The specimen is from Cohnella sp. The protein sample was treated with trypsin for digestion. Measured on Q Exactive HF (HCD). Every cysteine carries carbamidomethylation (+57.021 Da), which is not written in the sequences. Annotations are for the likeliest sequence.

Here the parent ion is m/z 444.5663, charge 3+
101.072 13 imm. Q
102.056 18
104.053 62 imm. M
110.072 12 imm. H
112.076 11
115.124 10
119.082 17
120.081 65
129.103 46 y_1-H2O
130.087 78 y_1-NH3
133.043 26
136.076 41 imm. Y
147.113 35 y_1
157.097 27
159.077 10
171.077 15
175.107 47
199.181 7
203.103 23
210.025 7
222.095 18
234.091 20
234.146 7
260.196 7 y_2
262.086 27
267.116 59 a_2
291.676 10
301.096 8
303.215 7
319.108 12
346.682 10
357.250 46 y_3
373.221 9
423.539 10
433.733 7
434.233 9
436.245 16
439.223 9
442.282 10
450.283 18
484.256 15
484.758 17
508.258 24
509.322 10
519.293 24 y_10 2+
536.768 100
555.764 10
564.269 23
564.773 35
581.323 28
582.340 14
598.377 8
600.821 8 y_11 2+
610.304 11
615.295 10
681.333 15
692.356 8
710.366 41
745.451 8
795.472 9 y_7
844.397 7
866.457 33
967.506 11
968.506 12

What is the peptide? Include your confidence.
{"MYGGQSTHIPLK": "99%"}

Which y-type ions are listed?
y1, y2, y3, y7, y10 and y11.

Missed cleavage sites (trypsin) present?
The peptide contains none.

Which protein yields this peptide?
Protein translocase subunit SecY (secY, A0A3D9HUL5, Cohnella phaseoli), residues 255 to 266; it is shared, with other genes numbering 1.

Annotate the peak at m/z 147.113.
At m/z 147.113: y_1, corresponding to the last residue (K), charge 1+.